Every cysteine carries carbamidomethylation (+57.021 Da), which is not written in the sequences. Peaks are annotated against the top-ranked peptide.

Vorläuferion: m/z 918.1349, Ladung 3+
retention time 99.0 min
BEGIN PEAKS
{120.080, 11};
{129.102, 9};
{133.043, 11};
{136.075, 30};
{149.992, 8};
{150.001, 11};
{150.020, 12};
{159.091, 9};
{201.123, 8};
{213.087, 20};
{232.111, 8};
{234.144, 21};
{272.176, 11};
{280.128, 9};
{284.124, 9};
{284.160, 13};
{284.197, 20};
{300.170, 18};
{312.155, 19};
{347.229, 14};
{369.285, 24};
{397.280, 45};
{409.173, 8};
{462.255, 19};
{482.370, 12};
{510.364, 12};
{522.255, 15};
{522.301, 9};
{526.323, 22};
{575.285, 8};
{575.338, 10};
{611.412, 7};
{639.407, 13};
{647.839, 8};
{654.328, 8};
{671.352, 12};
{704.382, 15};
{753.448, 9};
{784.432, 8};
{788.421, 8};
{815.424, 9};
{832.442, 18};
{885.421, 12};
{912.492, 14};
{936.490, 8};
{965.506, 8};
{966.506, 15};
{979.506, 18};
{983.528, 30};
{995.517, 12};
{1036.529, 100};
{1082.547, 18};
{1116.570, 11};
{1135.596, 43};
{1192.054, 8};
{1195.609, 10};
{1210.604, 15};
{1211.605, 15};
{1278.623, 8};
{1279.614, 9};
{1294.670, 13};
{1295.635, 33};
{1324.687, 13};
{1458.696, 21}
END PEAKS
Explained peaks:
1036.529	y9
1135.596	y10
1295.635	y11
136.075	imm Y
983.528	b9
234.144	y2
1458.696	y12
213.087	internal-PD
312.155	internal-PDV
462.255	y4
832.442	y7
300.170	b2
979.506	y8
966.506	b9-NH3
704.382	y6
347.229	y3
912.492	b8
1294.670	b12
671.352	b6
885.421	y15^2
133.043	imm C(cam)
120.080	imm F
272.176	a2
575.338	y5
1195.609	b11
284.124	internal-APD
129.102	y1-H2O
159.091	imm W
784.432	b7
654.328	b6-NH3
201.123	internal-LS
Candidates, best first:
1. LWLSNGIQAPDVYCVGFQELDLSK (prob. 90%)
Mods: only the fixed ones; Elemental formula: C125H190N30O38S; Calculated mass: 2751.3578 Da; Share of listed intensity explained: 59%; Cleavages seen: 17 of 23; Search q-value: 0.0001; Species: Homo sapiens; Measured neutral mass: 2751.383 Da; Stretches of unproven order: L1-W2, L3-G6, P10-D11, S23-K24

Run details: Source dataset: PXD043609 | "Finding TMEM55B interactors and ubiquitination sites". The analysed material came from Homo sapiens. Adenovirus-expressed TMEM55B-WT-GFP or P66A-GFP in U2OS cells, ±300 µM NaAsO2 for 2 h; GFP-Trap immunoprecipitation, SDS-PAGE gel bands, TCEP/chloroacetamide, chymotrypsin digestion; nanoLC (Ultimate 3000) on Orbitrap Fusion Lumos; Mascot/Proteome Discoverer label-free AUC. Sample details: strain: U2OS; material: cells; genotype: overexpression of TMEM55B-GFP; extract: GFP immunoprecipitation, gel bands. MS instrument: Orbitrap Fusion Lumos | fragmentation: HCD.